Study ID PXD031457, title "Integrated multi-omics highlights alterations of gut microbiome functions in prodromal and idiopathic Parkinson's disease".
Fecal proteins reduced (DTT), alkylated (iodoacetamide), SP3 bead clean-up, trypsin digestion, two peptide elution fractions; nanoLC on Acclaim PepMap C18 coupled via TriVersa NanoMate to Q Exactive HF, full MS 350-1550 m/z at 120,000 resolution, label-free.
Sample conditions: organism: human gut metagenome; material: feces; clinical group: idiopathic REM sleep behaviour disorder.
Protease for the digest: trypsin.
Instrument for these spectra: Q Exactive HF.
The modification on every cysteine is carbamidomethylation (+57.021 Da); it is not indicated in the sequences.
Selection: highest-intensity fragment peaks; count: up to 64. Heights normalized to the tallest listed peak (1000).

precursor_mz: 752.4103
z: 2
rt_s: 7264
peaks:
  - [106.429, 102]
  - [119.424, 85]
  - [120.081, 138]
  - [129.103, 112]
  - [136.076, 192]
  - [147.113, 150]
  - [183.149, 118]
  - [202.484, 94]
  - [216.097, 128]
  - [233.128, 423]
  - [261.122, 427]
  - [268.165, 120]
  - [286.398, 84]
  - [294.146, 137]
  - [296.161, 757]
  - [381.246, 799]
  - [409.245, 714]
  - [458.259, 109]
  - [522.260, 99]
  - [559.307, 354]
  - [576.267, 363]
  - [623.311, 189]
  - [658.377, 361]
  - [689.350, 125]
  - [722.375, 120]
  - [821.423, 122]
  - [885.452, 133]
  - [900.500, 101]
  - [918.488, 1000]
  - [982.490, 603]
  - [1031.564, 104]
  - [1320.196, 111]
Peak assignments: 147.113 [y1 +K] | 294.146 [y2 +M(+15.99)] | 522.260 [y4 +DL] | 623.311 [y5 +T] | 722.375 [y6 +V] | 885.452 [y7 +Y] | 982.490 [y8 +P] | 296.161 [b3 +(-17.03)-QIA] | 409.245 [b4 +L] | 129.103 [y1-H2O] | 458.259 [y4-CH4SO] | 559.307 [y5-CH4SO] | 658.377 [y6-CH4SO] | 918.488 [y8-CH4SO] | 268.165 [a3] | 576.267 [PYVTD internal] | 689.350 [PYVTDL internal] | 136.076 [imm(Y)]
Hits:
- (-17.03)-QIALLPYVTDLM(+15.99)K | 0.99
Precursor mass error: +0.4 ppm; Cleavages seen: 9 of 12